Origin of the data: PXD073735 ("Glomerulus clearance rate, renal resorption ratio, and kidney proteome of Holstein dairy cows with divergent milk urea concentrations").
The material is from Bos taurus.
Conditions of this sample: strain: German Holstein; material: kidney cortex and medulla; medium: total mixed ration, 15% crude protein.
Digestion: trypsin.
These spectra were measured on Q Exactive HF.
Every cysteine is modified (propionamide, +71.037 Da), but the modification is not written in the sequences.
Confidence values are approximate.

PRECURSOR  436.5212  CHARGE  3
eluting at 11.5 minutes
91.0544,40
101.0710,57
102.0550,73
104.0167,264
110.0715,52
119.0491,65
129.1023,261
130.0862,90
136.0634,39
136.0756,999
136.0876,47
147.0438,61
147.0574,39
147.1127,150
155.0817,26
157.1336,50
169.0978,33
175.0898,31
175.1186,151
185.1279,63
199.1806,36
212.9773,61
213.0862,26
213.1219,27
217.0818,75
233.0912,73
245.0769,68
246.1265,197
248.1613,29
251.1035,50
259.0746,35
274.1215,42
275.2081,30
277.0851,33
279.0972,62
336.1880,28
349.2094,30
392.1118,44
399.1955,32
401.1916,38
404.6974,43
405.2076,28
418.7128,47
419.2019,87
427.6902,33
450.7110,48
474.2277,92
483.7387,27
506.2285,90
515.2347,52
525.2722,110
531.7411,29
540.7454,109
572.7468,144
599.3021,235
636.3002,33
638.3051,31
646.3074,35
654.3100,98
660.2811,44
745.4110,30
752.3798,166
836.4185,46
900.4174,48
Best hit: YDEM(ox)VESM(diox)KK
Probability: 90%
Other possibilities: n/a
Calculated mass: 1306.5421 Da
Precursor mass error: -0.3 ppm
Explained intensity: 49%
Cleavages seen: 7 of 9
Protein match: 14-3-3 protein epsilon (YWHAE, P62261)
Protein positions: 20-29
Measured neutral mass: 1306.542 Da
Order not fixed by the main ion series: M4-V5, S7-M8
Ions assigned: 102.0550 is immonium E | 129.1023 is y1-H2O | 130.0862 is y1-NH3 | 136.0756 is immonium Y | 147.1127 is y1 | 251.1035 is a2 | 275.2081 is y2 | 279.0972 is b2 | 392.1118 is internal DEM(ox) | 418.7128 is y7-CH4SO++ | 450.7110 is y7++ | 506.2285 is y8-H2O++ | 515.2347 is y8++ | 525.2722 is y4 | 540.7454 is y9-CH4SO++ | 572.7468 is y9++ | 636.3002 is y5-H2O | 654.3100 is y5 | 836.4185 is y7-CH4SO | 900.4174 is y7